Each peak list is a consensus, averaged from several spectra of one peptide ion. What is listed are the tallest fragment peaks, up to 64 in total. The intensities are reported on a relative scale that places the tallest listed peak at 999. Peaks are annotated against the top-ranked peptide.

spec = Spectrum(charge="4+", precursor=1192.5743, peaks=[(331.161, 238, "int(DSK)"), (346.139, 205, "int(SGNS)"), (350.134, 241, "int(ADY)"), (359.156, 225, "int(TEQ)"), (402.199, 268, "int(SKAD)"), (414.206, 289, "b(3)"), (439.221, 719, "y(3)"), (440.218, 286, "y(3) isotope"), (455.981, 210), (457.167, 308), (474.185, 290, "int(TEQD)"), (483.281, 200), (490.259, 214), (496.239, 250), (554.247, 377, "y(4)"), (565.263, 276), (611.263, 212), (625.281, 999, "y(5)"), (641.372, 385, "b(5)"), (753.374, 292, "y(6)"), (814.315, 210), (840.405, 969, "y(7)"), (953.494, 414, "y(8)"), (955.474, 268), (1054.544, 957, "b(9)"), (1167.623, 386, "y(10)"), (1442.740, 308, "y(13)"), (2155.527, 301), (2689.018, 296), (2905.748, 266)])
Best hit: VQWKVDNALQSGNSQESVTEQDSKDSTYSLSSTLTLSKADYEK
Confidence: fairly high, 90%
Modified residues: none | Monoisotopic mass: 4766.2683 Da | Share of listed intensity explained: 72% | Backbone bonds with an ion: 11 of 42 | Residues whose order the peaks leave open: V1-W3, K4-V5, D6-L9, Q10-L30, S31-T33, L34-T35, Y41-K43

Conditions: Fragmentation method: HCD.